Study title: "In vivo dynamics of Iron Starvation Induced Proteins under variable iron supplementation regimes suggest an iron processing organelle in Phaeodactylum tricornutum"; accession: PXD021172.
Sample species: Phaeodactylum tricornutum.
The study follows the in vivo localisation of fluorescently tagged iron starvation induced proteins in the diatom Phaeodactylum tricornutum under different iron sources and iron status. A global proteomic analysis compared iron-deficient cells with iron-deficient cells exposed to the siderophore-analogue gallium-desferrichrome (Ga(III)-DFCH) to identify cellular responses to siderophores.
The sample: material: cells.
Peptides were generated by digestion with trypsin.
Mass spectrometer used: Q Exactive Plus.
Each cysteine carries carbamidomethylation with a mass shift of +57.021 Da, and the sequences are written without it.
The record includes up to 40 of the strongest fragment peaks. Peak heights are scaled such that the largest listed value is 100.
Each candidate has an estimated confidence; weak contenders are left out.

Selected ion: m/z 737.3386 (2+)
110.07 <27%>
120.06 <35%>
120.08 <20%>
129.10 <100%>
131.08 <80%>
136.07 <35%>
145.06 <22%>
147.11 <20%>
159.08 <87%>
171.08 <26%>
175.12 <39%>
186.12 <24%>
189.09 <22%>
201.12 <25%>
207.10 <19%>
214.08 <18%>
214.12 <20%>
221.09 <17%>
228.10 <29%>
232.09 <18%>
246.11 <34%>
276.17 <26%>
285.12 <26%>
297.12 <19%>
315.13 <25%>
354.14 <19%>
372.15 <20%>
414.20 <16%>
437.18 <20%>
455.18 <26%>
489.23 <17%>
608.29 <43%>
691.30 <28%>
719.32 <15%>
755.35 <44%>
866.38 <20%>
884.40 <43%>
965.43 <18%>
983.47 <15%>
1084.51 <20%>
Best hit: SASGSTVEFKDTGST
Confidence: 99%
Modified residues: none
Molecular formula: C60H96N16O27
Precursor error: -0.3 ppm
Bonds covered: 9 of 14
Protein's organism: Phaeodactylum tricornutum
Residues the ladder does not order: S1-A2, G4-S5, K10-G13
Peak labels: 159.08 b2; 131.08 a2; 755.35 y7; 884.40 y8; 608.29 y6; 120.06 y1; 246.11 b3; 228.10 b3-H2O; 276.17 int. FK; 285.12 b4-H2O; 201.12 int. TV; 189.09 y2-H2O; 145.06 int. SG; 120.08 immonium F; 372.15 b5-H2O; 1084.51 y10; 866.38 b9; 207.10 y2; 214.08 int. SGS-H2O; 232.09 int. SGS; 489.23 b10-NH3^2; 983.47 y9; 719.32 b8